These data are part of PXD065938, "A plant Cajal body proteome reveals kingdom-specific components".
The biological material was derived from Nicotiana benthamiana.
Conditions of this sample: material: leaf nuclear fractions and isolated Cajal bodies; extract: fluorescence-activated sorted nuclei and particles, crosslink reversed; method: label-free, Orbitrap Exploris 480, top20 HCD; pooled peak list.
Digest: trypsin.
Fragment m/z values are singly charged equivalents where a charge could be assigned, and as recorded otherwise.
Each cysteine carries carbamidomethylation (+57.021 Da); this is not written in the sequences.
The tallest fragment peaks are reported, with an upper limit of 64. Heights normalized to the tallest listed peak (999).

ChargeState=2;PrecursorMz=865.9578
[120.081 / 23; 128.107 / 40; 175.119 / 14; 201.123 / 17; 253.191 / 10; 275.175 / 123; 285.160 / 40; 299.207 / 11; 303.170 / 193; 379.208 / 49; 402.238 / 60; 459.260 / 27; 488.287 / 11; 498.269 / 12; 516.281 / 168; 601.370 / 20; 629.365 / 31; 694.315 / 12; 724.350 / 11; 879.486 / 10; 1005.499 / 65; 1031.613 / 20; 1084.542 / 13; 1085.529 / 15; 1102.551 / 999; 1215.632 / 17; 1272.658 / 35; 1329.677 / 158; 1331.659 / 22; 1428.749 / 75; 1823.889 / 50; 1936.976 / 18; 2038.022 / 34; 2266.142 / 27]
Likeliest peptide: [Acetyl]-IFVGGLPPTLAEDGFR, 80%
Measured neutral mass: 1729.901 Da
Peak identities: 175.12 [y1]; 379.21 [y3]; 694.32 [y6]; 1005.50 [y9]; 1102.55 [y10]; 1215.63 [y11]; 1272.66 [y12]; 1329.68 [y13]; 1428.75 [y14]; 303.17 [b2]; 402.24 [b3]; 459.26 [b4]; 516.28 [b5]; 629.37 [b6]; 1084.54 [y10-H2O]; 1085.53 [y10-NH3]; 285.16 [b2-H2O]; 498.27 [b5-H2O]; 128.11 [a1]; 275.18 [a2]; 488.29 [a5]; 601.37 [a6]; 120.08 [F immonium]